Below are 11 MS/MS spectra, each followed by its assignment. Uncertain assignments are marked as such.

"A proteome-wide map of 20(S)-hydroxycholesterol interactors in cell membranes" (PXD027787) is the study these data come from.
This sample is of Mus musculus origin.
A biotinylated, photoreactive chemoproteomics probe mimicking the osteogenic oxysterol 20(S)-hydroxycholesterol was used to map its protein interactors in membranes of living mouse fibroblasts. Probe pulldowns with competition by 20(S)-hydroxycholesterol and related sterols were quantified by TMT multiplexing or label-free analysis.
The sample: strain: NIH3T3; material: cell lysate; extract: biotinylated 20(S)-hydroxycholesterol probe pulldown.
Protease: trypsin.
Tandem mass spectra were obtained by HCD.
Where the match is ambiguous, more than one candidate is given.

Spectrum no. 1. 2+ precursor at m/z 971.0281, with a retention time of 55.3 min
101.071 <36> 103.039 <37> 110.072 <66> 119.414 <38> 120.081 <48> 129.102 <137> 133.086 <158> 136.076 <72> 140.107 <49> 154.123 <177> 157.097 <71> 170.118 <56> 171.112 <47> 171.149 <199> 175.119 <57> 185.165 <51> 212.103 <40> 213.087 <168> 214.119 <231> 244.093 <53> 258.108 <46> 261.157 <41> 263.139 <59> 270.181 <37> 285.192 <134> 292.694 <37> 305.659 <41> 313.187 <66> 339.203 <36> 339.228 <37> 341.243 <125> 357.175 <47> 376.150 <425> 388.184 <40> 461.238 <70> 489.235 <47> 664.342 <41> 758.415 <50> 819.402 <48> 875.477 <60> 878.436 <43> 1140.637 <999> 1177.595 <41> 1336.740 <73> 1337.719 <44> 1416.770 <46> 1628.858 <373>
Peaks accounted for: {"101.071": "imm Q", "129.102": "a1", "136.076": "imm Y", "157.097": "b1", "175.119": "y1", "213.087": "internal PD", "214.119": "b2", "244.093": "internal QD", "285.192": "a3", "313.187": "b3", "357.175": "internal QDI", "376.150": "internal PDY", "461.238": "internal YIPS", "489.235": "internal PDYI", "1140.637": "y10", "1416.770": "y12", "1628.858": "y14"}
Possible peptides:
1. [+43.0058]-LGVPDYIPSQQDILLAR | low, 40%
2. anything else | low, 60%
Observed mass: 1940.042 Da

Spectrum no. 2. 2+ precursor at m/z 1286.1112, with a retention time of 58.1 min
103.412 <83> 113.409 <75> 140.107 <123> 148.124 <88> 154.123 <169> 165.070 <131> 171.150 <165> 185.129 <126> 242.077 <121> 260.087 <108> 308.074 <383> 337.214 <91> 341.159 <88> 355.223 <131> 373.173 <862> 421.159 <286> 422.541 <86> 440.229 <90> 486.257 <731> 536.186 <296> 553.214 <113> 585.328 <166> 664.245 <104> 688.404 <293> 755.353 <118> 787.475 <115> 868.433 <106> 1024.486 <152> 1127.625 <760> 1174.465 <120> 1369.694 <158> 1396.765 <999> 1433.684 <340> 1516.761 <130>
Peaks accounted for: {"242.077": "b2-H2O", "260.087": "b2", "373.173": "b3", "486.257": "b4", "585.328": "b5", "1369.694": "y12-CH4SO", "1433.684": "y12", "1516.761": "y13-CH4SO"}
Possible peptides:
1. [+43.0058]-SELLVDQYFPLTQEELEM[+15.9949]EAK | low, 40%
2. anything else | low, 60%
Observed mass: 2570.208 Da

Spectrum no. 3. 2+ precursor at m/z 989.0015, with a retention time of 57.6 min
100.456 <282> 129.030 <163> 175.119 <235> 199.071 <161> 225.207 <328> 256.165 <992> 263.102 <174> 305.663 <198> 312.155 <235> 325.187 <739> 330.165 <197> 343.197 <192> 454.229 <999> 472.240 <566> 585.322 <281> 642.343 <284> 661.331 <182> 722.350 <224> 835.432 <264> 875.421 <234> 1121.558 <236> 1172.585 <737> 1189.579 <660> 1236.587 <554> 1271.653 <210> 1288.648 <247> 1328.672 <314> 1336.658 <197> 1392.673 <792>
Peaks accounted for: {"175.119": "y1", "256.165": "b2", "312.155": "internal LSE-H2O", "325.187": "b3-H2O", "330.165": "internal LSE", "343.197": "b3", "454.229": "b4-H2O", "472.240": "b4", "585.322": "b5", "642.343": "b6", "722.350": "y6", "835.432": "y7", "1121.558": "y10", "1172.585": "y11-CH4SO", "1236.587": "y11", "1271.653": "y12-CH4SO", "1328.672": "y13-CH4SO", "1392.673": "y13"}
Possible peptides:
1. [+43.0058]-VLSELGVDAQSLSAM[+15.9949]EIR | high, 90%
Bonds covered: 10 of 17 | Observed mass: 1975.988 Da | Residues whose order the peaks leave open: V1-L2, A9-S11, S13-I17

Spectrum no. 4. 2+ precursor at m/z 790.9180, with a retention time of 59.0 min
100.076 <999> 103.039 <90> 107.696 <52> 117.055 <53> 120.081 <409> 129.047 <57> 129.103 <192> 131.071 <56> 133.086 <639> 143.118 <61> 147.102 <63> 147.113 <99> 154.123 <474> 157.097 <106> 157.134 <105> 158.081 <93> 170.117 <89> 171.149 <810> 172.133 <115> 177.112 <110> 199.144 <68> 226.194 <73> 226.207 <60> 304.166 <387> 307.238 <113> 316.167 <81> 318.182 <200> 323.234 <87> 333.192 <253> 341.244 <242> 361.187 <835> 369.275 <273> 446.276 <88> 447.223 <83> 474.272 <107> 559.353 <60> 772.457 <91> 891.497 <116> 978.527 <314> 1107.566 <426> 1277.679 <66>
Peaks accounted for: {"120.081": "imm F", "129.103": "a1", "147.113": "y1", "157.097": "b1", "304.166": "b2", "316.167": "y2-NH3", "318.182": "internal FGI", "333.192": "y2", "361.187": "b3", "446.276": "y3", "447.223": "internal FGIE", "474.272": "b4", "891.497": "y8", "978.527": "y9", "1107.566": "y10", "1277.679": "y12"}
Possible peptides:
1. [+43.0058]-LFGIESSSGTILWK | high, 90%
Bonds covered: 9 of 13 | Observed mass: 1579.821 Da | Residues whose order the peaks leave open: S7-I11

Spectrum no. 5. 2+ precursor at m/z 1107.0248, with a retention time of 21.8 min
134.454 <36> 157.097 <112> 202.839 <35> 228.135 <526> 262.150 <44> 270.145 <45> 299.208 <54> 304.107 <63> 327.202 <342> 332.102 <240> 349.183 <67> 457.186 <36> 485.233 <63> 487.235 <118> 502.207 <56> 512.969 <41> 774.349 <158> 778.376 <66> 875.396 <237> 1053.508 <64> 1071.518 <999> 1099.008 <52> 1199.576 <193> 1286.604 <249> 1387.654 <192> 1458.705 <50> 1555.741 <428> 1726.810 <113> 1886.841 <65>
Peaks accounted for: {"157.097": "b1", "228.135": "b2", "262.150": "y2", "270.145": "internal PAT", "299.208": "a3", "327.202": "b3", "332.102": "internal C[+57.0215]GN", "349.183": "y3", "485.233": "internal PATSQ", "487.235": "b4", "774.349": "y7", "778.376": "y15++", "875.396": "y8", "1053.508": "y10-H2O", "1071.518": "y10", "1199.576": "y11", "1286.604": "y12", "1387.654": "y13", "1458.705": "y14", "1555.741": "y15", "1726.810": "y17", "1886.841": "y18"}
Possible peptides:
1. [+43.0058]-LAVC[+57.0215]GNPATSQPVTSSNHSSR | high, 90%
Bonds covered: 14 of 20 | Observed mass: 2212.035 Da | Residues whose order the peaks leave open: G5-N6, P12-V13, S15-H18, S20-R21

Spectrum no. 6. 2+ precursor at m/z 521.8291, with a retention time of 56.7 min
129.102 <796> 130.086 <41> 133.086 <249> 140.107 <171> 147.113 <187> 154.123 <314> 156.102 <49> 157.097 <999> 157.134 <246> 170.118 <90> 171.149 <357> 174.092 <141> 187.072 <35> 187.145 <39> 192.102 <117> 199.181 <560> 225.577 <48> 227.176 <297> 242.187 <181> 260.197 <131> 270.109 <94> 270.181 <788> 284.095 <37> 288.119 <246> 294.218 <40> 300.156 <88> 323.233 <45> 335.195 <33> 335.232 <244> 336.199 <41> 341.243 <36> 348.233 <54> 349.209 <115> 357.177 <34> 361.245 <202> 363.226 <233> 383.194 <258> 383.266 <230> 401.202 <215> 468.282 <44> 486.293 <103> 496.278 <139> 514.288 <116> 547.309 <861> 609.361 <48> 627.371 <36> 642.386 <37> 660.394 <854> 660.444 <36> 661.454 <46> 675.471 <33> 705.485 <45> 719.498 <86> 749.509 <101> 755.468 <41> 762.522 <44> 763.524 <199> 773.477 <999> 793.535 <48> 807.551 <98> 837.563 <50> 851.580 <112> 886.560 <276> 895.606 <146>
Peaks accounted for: {"129.102": "a1", "130.086": "y1-NH3", "147.113": "y1", "157.097": "b1", "187.072": "internal GE", "199.181": "internal IL-CO", "227.176": "internal IL", "242.187": "a2", "260.197": "y2", "270.109": "internal GET-H2O", "270.181": "b2", "288.119": "internal GET", "300.156": "internal IGE", "361.245": "y3", "383.266": "b3", "401.202": "internal IGET", "547.309": "y5", "642.386": "y6-H2O", "660.394": "y6", "755.468": "y7-H2O", "773.477": "y7", "886.560": "y8"}
Possible peptides:
1. [+43.0058]-LILIGETIK | high, 90%
Bonds covered: 7 of 8 | Observed mass: 1041.644 Da | Residues whose order the peaks leave open: G5-E6

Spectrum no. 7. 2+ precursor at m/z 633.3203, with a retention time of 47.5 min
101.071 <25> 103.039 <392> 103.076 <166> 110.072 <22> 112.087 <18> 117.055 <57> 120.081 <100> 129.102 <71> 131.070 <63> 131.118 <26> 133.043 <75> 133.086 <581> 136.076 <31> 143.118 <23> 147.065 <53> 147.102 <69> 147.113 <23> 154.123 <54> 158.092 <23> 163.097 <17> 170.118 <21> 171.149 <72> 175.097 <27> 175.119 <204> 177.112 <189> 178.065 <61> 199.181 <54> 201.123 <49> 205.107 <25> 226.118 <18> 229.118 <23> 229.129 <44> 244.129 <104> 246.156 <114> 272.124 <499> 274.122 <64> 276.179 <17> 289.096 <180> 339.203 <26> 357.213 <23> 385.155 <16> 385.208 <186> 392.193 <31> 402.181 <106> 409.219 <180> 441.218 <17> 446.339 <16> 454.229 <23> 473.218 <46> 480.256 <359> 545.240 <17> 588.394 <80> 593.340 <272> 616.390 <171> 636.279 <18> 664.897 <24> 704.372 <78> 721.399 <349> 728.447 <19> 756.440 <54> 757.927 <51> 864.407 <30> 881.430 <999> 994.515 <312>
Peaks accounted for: {"101.071": "imm Q", "112.087": "imm R-NH3", "133.043": "imm C(cam)", "136.076": "imm Y", "158.092": "y1-NH3", "175.119": "y1", "229.129": "y2-NH3", "244.129": "a2", "246.156": "y2", "272.124": "b2", "274.122": "internal IC[+57.0215]", "289.096": "internal C[+57.0215]Q", "357.213": "a3", "385.208": "b3", "392.193": "y3-NH3", "402.181": "internal IC[+57.0215]Q", "409.219": "y3", "441.218": "y7++", "473.218": "internal C[+57.0215]QIA", "480.256": "y4", "545.240": "b4", "593.340": "y5", "704.372": "y6-NH3", "721.399": "y6", "864.407": "y7-NH3", "881.430": "y7", "994.515": "y8"}
Possible peptides:
1. [+43.0058]-DIIC[+57.0215]QIAYAR | high, 85%
2. anything else | very low, 15%
Bonds covered: 8 of 9 | Observed mass: 1264.626 Da | Residues whose order the peaks leave open: D1-I2

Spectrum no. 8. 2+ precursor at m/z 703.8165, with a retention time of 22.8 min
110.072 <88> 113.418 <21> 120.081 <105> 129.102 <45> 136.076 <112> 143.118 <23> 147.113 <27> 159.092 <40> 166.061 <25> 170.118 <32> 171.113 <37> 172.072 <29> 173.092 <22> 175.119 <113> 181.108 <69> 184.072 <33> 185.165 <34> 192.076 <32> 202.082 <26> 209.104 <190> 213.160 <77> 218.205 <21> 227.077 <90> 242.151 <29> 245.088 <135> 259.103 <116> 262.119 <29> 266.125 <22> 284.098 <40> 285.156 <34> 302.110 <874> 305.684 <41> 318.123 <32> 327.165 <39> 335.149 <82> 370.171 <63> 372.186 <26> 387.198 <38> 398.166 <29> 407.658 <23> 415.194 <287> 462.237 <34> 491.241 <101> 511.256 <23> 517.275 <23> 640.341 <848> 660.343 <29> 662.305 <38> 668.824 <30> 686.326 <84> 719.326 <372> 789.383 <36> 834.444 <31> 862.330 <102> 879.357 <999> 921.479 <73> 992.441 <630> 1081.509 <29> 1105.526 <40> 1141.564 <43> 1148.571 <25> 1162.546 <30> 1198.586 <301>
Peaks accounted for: {"143.118": "internal GL-CO", "171.113": "internal GL", "172.072": "internal NG", "175.119": "y1", "227.077": "b2-H2O", "245.088": "b2", "284.098": "b3-H2O", "285.156": "internal NGL", "302.110": "b3", "318.123": "y2-NH3", "335.149": "y2", "387.198": "a4", "398.166": "b4-NH3", "415.194": "b4", "491.241": "y4", "511.256": "b5-NH3", "662.305": "y6", "719.326": "y7", "862.330": "y8-NH3", "879.357": "y8", "992.441": "y9", "1105.526": "y10", "1162.546": "y11"}
Possible peptides:
1. [+43.0058]-SNGLIC[+57.0215]GGNGVC[+57.0215]R | high, 85%
2. anything else | very low, 15%
Bonds covered: 9 of 12 | Observed mass: 1405.618 Da | Residues whose order the peaks leave open: S1-N2, G8-N9, G10-V11

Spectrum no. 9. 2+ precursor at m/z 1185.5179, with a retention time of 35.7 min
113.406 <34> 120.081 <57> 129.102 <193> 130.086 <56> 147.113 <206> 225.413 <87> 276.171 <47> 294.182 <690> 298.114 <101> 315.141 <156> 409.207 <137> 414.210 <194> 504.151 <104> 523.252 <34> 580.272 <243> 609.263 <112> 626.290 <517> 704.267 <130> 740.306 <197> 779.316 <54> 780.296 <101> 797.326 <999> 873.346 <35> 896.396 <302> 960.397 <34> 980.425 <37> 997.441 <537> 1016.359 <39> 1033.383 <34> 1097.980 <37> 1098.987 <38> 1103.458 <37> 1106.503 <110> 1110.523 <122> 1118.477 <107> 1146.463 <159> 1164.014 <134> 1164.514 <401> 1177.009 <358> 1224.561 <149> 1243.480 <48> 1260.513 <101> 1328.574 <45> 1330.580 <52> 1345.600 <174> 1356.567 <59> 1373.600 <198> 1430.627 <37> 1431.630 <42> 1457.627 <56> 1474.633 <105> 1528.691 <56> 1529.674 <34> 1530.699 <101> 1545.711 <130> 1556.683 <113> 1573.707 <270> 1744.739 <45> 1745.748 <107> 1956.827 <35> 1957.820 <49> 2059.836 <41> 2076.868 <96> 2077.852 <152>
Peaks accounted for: {"120.081": "imm F", "129.102": "y1-H2O", "130.086": "y1-NH3", "147.113": "y1", "276.171": "y2-H2O", "294.182": "y2", "298.114": "b2-NH3", "315.141": "b2", "409.207": "y3", "414.210": "b3", "523.252": "y4", "580.272": "y5", "609.263": "b5-NH3", "626.290": "b5", "740.306": "y6", "779.316": "y7-H2O", "780.296": "y7-NH3", "797.326": "y7", "873.346": "b7", "896.396": "y8", "980.425": "y9-NH3", "997.441": "y9", "1016.359": "b8-NH3", "1033.383": "b8", "1097.980": "y19-NH3++", "1103.458": "b19-H2O++", "1106.503": "y19++", "1110.523": "y10", "1118.477": "a9", "1146.463": "b9", "1177.009": "prec-NH3++", "1224.561": "y11", "1243.480": "b10-NH3", "1260.513": "b10", "1345.600": "a11", "1356.567": "b11-NH3", "1373.600": "b11", "1457.627": "b12-NH3", "1474.633": "b12", "1545.711": "a13", "1556.683": "b13-NH3", "1573.707": "b13", "1744.739": "y15", "1956.827": "y17", "1957.820": "y17 isotope", "2059.836": "b18-NH3", "2076.868": "b18"}
Possible peptides:
1. [+43.0058]-DRVPDSC[+57.0215]C[+57.0215]INITVGC[+57.0215]GNDFK | high, 90%
Bonds covered: 17 of 19 | Observed mass: 2369.021 Da | Residues whose order the peaks leave open: P4-D5, S6-C7

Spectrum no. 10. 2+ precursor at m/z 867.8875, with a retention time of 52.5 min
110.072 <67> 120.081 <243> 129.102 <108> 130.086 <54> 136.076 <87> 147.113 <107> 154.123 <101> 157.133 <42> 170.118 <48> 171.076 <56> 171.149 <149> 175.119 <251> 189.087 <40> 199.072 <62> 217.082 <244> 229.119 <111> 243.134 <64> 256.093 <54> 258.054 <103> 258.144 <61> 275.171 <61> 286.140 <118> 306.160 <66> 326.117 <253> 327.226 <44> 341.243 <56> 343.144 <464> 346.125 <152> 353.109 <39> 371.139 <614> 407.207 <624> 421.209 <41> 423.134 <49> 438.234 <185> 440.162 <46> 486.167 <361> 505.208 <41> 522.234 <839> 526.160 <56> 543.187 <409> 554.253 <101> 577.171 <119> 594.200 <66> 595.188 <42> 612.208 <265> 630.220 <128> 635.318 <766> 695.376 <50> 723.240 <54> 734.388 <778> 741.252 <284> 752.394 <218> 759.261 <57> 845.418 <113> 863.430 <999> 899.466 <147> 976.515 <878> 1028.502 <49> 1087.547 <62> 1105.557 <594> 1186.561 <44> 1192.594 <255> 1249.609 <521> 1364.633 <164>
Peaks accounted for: {"175.119": "y1", "189.087": "internal SE-CO", "199.072": "internal SE-H2O", "217.082": "internal SE", "229.119": "internal LD", "243.134": "internal EL", "258.054": "b2", "286.140": "internal LDG", "306.160": "y2", "343.144": "a3", "371.139": "b3", "407.207": "y3", "486.167": "b4", "505.208": "y4-NH3", "522.234": "y4", "526.160": "b5-NH3", "543.187": "b5", "612.208": "b6-H2O", "630.220": "b6", "635.318": "y5", "734.388": "y6", "741.252": "b7-H2O", "759.261": "b7", "845.418": "y7-H2O", "863.430": "y7", "976.515": "y8", "1087.547": "y9-H2O", "1105.557": "y9", "1192.594": "y10", "1249.609": "y11", "1364.633": "y12"}
Possible peptides:
1. C[+57.0215]N[-17.0265]LDGSELEVIDTMR | moderate, 75%
2. anything else | very low, 25%
Observed mass: 1733.760 Da

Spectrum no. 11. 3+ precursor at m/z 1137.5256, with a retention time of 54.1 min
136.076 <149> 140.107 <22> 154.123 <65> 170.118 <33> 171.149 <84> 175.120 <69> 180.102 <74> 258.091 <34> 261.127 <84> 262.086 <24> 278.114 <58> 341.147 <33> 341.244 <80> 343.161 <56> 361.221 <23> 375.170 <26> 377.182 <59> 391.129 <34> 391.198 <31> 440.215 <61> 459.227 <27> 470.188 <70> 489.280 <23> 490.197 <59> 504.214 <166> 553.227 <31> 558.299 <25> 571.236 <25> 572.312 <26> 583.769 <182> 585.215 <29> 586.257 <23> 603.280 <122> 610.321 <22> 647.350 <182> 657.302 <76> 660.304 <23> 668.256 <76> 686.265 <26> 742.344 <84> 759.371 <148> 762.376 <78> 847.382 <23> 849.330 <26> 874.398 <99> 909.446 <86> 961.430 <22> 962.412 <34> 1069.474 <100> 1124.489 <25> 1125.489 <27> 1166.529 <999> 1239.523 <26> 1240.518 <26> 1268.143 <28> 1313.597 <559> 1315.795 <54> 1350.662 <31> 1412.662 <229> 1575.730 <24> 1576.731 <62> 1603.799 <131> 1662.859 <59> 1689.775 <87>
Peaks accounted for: {"136.076": "imm Y", "175.120": "y1", "258.091": "internal PC[+57.0215]", "261.127": "b2", "262.086": "internal M[+15.9949]N", "278.114": "internal NY", "361.221": "y3", "375.170": "b3", "377.182": "internal NYV", "391.198": "internal YIN", "489.280": "y4", "583.769": "y10++", "647.350": "y6", "657.302": "y11++", "762.376": "y7", "909.446": "y8", "1069.474": "y9", "1166.529": "y10", "1313.597": "y11", "1412.662": "y12", "1575.730": "y13", "1576.731": "y13 isotope", "1689.775": "y14"}
Possible peptides:
1. IM[+15.9949]NKVGVDPDQ[+0.9840]ETYINYVFPC[+57.0215]FDSAQSVR picked at isotope +1 | low, 50%
2. IM[+15.9949]NKVGVDPDQETYINYVFPC[+57.0215]FDSAQSVR picked at isotope +2 | very low, 20%
3. IM[+15.9949]N[+0.9840]KVGVDPDQETYINYVFPC[+57.0215]FDSAQSVR picked at isotope +1 | very low, 10%
4. IM[+15.9949]NKVGVDPDQETYIN[+0.9840]YVFPC[+57.0215]FDSAQSVR picked at isotope +1 | very low, 5%
The 1 Da shift has two readings: isotope or deamidation.
Observed mass: 3409.555 Da (M+1 peak)